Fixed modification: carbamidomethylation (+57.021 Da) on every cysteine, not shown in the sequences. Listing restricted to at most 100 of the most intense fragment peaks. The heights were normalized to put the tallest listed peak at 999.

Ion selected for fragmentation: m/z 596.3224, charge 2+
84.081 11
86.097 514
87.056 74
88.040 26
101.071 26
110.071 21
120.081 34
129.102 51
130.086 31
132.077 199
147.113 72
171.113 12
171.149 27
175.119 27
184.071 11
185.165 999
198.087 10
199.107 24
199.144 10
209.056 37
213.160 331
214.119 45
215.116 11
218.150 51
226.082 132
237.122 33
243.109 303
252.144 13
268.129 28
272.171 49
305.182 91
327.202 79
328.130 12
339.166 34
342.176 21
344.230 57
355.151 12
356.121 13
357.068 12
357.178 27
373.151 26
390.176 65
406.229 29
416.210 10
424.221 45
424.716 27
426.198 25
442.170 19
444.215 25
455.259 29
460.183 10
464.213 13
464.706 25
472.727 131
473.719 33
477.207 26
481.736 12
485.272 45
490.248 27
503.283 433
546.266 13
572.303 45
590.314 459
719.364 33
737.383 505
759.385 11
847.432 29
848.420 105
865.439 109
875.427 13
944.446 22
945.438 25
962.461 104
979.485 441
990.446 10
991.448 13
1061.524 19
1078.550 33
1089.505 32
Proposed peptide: LVNQFSPTSAK [very strong, 99%]
Modified residues: none
Precursor mass error: +0.6 ppm
Bond coverage: 10 of 10
Protein's organism: Frankia alni
Residues the ladder does not order: none
Annotated peaks: 84.08 immonium K-NH3, 86.10 immonium L/I, 87.06 immonium N, 101.07 immonium Q, 120.08 immonium F, 129.10 y1-H2O, 130.09 y1-NH3, 147.11 y1, 171.11 internal PT-CO, 185.17 a2, 199.11 internal PT, 213.16 b2, 214.12 internal VN, 215.12 internal NQ-CO, 218.15 y2, 243.11 internal NQ, 252.14 y5++, 305.18 y3, 327.20 b3, 342.18 internal VNQ, 357.18 internal PTSA, 390.18 internal NQF, 406.23 y4, 424.22 y8-H2O++, 424.72 y8-NH3++, 455.26 b4, 477.21 internal NQFS, 481.74 y9-NH3++, 485.27 y5-H2O, 490.25 y9++, 503.28 y5, 572.30 y6-H2O, 590.31 y6, 737.38 y7, 847.43 y8-H2O, 848.42 y8-NH3, 865.44 y8, 962.46 y9-NH3, 979.49 y9, 1061.52 y10-NH3, 1078.55 y10

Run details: The biological material was derived from Frankia alni ACN14a. Conditions of this sample: strain: ACN14a. The proteins underwent trypsin digestion. Instrument for these spectra: Q Exactive.